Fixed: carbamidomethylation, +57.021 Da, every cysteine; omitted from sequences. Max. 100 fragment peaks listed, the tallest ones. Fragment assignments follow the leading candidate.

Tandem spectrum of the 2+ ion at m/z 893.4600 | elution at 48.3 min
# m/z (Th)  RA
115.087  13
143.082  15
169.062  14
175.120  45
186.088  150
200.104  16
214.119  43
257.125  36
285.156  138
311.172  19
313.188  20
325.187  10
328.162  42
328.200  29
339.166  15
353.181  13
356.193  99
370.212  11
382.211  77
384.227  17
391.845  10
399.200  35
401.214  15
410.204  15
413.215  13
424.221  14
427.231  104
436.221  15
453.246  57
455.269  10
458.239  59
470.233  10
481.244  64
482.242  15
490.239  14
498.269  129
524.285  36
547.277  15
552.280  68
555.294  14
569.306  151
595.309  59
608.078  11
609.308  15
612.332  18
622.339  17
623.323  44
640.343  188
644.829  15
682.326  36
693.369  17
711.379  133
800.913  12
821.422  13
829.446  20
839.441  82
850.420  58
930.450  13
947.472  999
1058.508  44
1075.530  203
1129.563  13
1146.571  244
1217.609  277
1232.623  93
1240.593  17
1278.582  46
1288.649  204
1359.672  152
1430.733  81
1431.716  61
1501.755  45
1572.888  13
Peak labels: 115.087: internal-AA-CO | 143.082: internal-AA | 169.062: b2-NH3 | 175.120: y1 | 186.088: b2 | 200.104: internal-AQ | 214.119: internal-AAA | 285.156: b3 | 313.188: internal-VAAA | 328.200: a4 | 339.166: b4-NH3 | 353.181: internal-PPAS | 356.193: b4 | 370.212: internal-QVAA | 401.214: y3 | 410.204: b5-NH3 | 427.231: b5 | 458.239: y4 | 481.244: b6-NH3 | 490.239: internal-PPASH | 498.269: b6 | 552.280: b7-NH3 | 569.306: b7 | 609.308: y12 2+ | 622.339: b8-H2O | 623.323: b8-NH3 | 640.343: b8 | 644.829: y13 2+ | 682.326: y6 | 693.369: b9-H2O | 711.379: b9 | 800.913: y17 2+ | 821.422: b10-H2O | 839.441: b10 | 850.420: y8 | 930.450: y9-NH3 | 947.472: y9 | 1058.508: y10-NH3 | 1075.530: y10 | 1146.571: y11 | 1217.609: y12 | 1288.649: y13 | 1359.672: y14 | 1430.733: y15 | 1501.755: y16
Match: GQVAAAAAAQPPASHGPER, probability 99%
Calculated mass: 1784.8918 Da | Mass error: +7.6 ppm | Order not fixed by the main ion series: G1-Q2, P12-A13, S14-H15, P17-E18

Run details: The sample under study is from Homo sapiens. Sample details: strain: HMEC; material: cell line. Fragmentation used: HCD.